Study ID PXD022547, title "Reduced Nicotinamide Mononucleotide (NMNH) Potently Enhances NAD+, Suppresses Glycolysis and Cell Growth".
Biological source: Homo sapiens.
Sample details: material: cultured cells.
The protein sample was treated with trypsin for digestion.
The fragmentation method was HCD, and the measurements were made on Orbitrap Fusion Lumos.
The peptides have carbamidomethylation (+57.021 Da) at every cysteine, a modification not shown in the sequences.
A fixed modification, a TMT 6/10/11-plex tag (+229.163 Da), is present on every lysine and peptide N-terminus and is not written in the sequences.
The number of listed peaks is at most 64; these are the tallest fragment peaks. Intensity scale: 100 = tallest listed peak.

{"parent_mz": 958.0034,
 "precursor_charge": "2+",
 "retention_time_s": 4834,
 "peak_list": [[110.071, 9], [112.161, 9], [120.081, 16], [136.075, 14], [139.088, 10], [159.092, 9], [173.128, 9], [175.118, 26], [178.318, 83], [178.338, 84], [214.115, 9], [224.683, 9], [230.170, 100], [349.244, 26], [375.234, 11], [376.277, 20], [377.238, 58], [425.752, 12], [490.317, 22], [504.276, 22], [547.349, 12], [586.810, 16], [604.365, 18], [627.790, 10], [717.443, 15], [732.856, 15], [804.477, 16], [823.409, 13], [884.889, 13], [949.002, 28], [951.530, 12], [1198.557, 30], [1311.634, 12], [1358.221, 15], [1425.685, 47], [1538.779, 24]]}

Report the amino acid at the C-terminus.
Arginine (R).

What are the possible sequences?
FIGGLSFETTEESLR
Estimated probability: 99%

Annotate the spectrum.
whole tag at 230.170 | b1 at 377.238 | y13 at 1425.685 | y10 at 1198.557 | precursor-H2O++ at 949.002 | a1 at 349.244 | y1 at 175.118 | y14 at 1538.779 | y4 at 504.276 | b2 at 490.317 | b4 at 604.365 | b6 at 804.477 | F immonium at 120.081 | b5 at 717.443 | y11 at 1311.634 | b3 at 547.349 | y3 at 375.234

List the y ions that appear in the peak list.
y1, y3, y4, y10, y11, y13 and y14.

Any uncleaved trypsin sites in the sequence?
Missed cleavages: none.